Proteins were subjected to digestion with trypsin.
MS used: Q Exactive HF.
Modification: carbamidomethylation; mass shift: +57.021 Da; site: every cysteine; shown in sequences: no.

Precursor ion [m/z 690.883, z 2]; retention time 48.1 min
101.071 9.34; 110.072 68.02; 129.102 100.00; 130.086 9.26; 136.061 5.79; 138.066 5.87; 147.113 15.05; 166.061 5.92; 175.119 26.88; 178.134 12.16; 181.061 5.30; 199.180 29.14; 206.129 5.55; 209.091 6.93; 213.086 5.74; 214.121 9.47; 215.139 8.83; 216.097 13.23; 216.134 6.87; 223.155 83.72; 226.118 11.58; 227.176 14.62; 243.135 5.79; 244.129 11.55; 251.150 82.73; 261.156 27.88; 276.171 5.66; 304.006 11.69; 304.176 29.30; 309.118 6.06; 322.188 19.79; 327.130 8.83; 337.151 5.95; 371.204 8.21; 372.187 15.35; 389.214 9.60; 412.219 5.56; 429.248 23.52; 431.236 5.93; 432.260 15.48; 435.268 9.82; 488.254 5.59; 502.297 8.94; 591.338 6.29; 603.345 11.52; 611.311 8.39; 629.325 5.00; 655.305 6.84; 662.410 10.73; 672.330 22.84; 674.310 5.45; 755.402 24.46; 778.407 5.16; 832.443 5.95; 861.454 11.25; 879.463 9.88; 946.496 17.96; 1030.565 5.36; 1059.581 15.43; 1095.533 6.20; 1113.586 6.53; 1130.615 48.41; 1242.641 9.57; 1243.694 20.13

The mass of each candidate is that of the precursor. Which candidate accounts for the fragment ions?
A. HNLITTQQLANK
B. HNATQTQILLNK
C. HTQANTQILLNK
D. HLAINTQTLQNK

D, HLAINTQTLQNK. How many b and y ions match? 3 for A, 3 for B, 3 for C and 14 for D.

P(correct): 99%
Peak identities: 147.113 is y1, 261.156 is y2, 389.214 is y3, 502.297 is y4, 603.345 is y5, 832.443 is y7, 946.496 is y8, 1059.581 is y9, 1130.615 is y10, 1243.694 is y11, 251.150 is b2, 322.188 is b3, 435.268 is b4, 879.463 is b8, 129.102 is y1-H2O, 130.086 is y1-NH3, 244.129 is y2-NH3, 371.204 is y3-H2O, 372.187 is y3-NH3, 1113.586 is y10-NH3, 304.176 is b3-H2O, 861.454 is b8-H2O, 431.236 is b8-H2O++, 223.155 is a2, 215.139 is TL internal, 216.097 is NT internal, 101.071 is imm(Q), 110.072 is imm(H)
Likely co-fragmented peptide: ILESQADSNNTESKPDFKPTQPANK (4+, m/z 690.59): 227.176 is b2, 429.248 is y4, 755.402 is y7, 1030.565 is y9, 1242.641 is y11